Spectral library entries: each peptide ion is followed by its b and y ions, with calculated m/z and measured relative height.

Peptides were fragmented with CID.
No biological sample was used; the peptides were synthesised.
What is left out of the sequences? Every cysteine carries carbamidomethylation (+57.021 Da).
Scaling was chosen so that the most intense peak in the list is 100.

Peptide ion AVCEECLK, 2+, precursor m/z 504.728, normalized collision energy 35
147.113=1 = y1 / 171.113=10 = b2 / 260.197=1 = y2 /
275.139=1 = y4++ / 331.143=11 = b3 / 339.660=1 = y5++ /
419.675=100 = y6++ / 420.228=100 = y3 / 460.186=3 = b4 /
469.210=6 = y7++ / 549.270=9 = y4 / 589.229=2 = b5 /
678.313=24 = y5 / 749.259=1 = b6 / 838.343=62 = y6 /
862.343=7 = b7 / 937.412=1 = y7

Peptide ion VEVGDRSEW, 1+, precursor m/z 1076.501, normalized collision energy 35
328.187=1 = b3 / 385.208=1 = b4 / 421.172=1 = y3 /
500.235=2 = b5 / 577.273=51 = y4 / 656.336=19 = b6 /
692.300=2 = y5 / 743.368=7 = b7 / 749.321=3 = y6 /
848.390=100 = y7 / 872.411=43 = b8 / 977.432=1 = y8

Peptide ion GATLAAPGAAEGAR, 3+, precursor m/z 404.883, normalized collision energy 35
123.582=1 = y2++ / 129.066=4 = b2 / 152.092=1 = y3++ /
175.119=16 = y1 / 216.614=8 = y4++ / 230.114=3 = b3 /
246.156=9 = y2 / 252.132=55 = y5++ / 287.651=18 = y6++ /
303.178=100 = y3 / 316.162=1 = y7++ / 343.198=3 = b4 /
364.688=29 = y8++ / 400.206=1 = y9++ / 414.235=4 = b5 /
432.220=93 = y4 / 435.725=7 = y10++ / 485.272=48 = b6 /
492.267=2 = y11++ / 503.257=43 = y5 / 542.791=5 = y12++ /
574.294=3 = y6 / 578.309=1 = y13++ / 582.325=1 = b7 /
631.316=3 = y7 / 710.383=2 = b9 / 728.369=1 = y8 /
781.420=1 = b10 / 967.484=1 = b12